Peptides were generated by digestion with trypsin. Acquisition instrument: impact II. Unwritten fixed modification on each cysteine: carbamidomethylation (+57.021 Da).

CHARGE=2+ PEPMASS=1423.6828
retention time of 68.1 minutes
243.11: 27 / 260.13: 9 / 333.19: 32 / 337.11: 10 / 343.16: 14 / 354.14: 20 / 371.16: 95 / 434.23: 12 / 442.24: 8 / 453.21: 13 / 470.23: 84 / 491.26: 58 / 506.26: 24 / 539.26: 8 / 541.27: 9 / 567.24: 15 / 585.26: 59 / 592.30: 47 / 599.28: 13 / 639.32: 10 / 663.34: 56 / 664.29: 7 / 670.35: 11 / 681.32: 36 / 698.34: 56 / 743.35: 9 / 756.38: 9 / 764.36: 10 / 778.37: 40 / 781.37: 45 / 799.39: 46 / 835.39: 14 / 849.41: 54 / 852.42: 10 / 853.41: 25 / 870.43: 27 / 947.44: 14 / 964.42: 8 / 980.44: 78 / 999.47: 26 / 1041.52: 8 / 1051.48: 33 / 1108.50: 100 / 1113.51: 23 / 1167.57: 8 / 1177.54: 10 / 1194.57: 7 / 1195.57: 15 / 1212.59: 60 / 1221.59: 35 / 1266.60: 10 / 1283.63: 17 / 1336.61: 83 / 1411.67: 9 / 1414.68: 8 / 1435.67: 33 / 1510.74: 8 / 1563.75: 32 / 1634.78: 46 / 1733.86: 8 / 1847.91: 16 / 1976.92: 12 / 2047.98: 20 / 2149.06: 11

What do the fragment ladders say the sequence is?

Since the precursor at m/z 1423.6828 has charge 2+, its neutral mass is 2845.351 Da.

Reading from the C-terminal end, the y series starts at water plus a proton (19.018):
y 333.19: +314.17 = possibly K + W
y 434.23: +101.04 = T
y 491.26: +57.03 = G
y 592.30: +101.04 = T
y 663.34: +71.04 = A
y 778.37: +115.03 = D
y 849.41: +71.04 = A
y 980.44: +131.03 = M
y 1051.48: +71.04 = A
y 1108.50: +57.02 = G
y 1221.59: +113.09 = L/I
y 1336.61: +115.02 = D
y 1435.67: +99.06 = V
y 1634.78: +199.11 = possibly A + Q
y 1733.86: +99.08 = V
y 1847.91: +114.05 = N
y 2047.98: +200.07 = possibly A + E
MH+ - last y ion: 798.38 = an unread stretch

b-ion series, N-terminus onward, starting at 1.007 (a proton):
b2 243.11: +242.10 = possibly N + Q
b3 371.16: +128.05 = Q
b4 470.23: +99.07 = V
b5 585.26: +115.03 = D
b6 698.34: +113.08 = L/I
b7 799.39: +101.05 = T
b8 870.43: +71.04 = A
b9 999.47: +129.04 = E
b10 1113.51: +114.04 = N
b11 1212.59: +99.08 = V
b12 1283.63: +71.04 = A
b13 1411.67: +128.04 = Q
b14 1510.74: +99.07 = V

What the steps support is [242.10]QVDLTAENVAQVDLGAMADATGT[314.17]; they leave the rest open. L stands for leucine or isoleucine, which have the same mass.

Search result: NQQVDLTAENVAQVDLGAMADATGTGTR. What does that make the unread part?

242.10 Da is NQ, whose residues add up to 242.102.
314.17 Da is GTR, whose residues add up to 314.170.
Peptide mass: 2845.351 Da (calculated).

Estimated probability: 99%
Peak annotations: 1108.50: y12 | 371.16: b3 | 470.23: b4 | 1336.61: y14 | 980.44: y10 | 1212.59: b11 | 585.26: b5 | 491.26: y5 | 698.34: b6 | 663.34: y7 | 849.41: y9 | 592.30: y6 | 799.39: b7 | 1634.78: y17 | 781.37: b7-H2O | 778.37: y8 | 681.32: b6-NH3 | 1221.59: y13 | 1051.48: y11 | 1435.67: y15 | 333.19: y3 | 1563.75: y16 | 243.11: b2 | 870.43: b8 | 999.47: b9 | 853.41: b8-NH3 | 1113.51: b10 | 354.14: b3-NH3 | 2047.98: y21 | 1283.63: b12 | 1847.91: y19 | 1195.57: b11-NH3 | 343.16: internal-QVD | 453.21: b4-NH3 | 434.23: y4 | 1976.92: y20 | 670.35: a6 | 2149.06: y22 | 1266.60: b12-NH3 | 852.42: b8-H2O | 1411.67: b13 | 1733.86: y18 | 1414.68: p-H2O++ | 1510.74: b14 | 442.24: a4 | 1194.57: b11-H2O